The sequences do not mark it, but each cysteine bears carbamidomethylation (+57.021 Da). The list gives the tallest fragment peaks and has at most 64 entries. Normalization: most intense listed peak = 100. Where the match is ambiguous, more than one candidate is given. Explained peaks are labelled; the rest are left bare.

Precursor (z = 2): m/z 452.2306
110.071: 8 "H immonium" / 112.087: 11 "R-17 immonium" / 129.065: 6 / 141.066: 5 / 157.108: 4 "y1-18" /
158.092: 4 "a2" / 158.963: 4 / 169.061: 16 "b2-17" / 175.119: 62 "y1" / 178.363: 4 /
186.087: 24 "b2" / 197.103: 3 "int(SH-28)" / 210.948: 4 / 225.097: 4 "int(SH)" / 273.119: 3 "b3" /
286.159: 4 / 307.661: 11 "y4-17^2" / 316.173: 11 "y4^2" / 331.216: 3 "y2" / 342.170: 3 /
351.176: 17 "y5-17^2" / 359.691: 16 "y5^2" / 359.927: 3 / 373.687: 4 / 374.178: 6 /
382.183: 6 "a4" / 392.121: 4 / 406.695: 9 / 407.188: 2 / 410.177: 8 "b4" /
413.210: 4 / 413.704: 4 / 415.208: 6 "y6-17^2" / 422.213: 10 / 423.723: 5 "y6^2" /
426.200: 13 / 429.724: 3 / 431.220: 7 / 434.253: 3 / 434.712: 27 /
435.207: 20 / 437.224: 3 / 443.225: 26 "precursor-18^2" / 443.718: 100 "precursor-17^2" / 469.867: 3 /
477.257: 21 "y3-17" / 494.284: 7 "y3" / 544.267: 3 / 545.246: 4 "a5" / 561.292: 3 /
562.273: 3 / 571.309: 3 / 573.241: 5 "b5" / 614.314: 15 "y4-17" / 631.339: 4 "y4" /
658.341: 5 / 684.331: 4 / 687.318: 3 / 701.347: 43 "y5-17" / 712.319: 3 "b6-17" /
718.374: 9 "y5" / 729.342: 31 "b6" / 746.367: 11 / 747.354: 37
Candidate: GQSHYRR
Probability: 0.99
Also possible: nothing close
Modifications: none
Elemental formula: C37H58N16O11
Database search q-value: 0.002
Source protein: Protamine-2 (PRM2, P04554)
Location: 49-55
Protein's organism: Homo sapiens
Neutral mass: 902.447 Da
Termini: one end was not made by the enzyme

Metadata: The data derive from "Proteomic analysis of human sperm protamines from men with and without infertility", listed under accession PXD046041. Sample from Homo sapiens. The study assesses protamine isoforms and post-translational modifications in human sperm to find how they differ in infertile men with reduced sperm motility or low sperm count. Sperm from fertile normozoospermic men, infertile asthenozoospermic men and infertile oligoasthenoteratozoospermic men were analysed by top-down and bottom-up LC-MS. These bottom-up runs digest gel-isolated protamine bands with trypsin, chymotrypsin or elastase. Hypotonic sperm lysis, reduction/alkylation, HCl acid extraction and TCA precipitation of protamines; SDS-PAGE protamine 1/2 bands digested with trypsin, chymotrypsin or elastase; nanoLC C18 30 min gradient, Orbitrap Fusion Lumos data-dependent MS/MS. Experimental condition: material: sperm; extract: acid-extracted protamines, gel bands of protamine 1 and 2. Peptides were produced with trypsin as the protease. Instrument for these spectra: Orbitrap Fusion Lumos.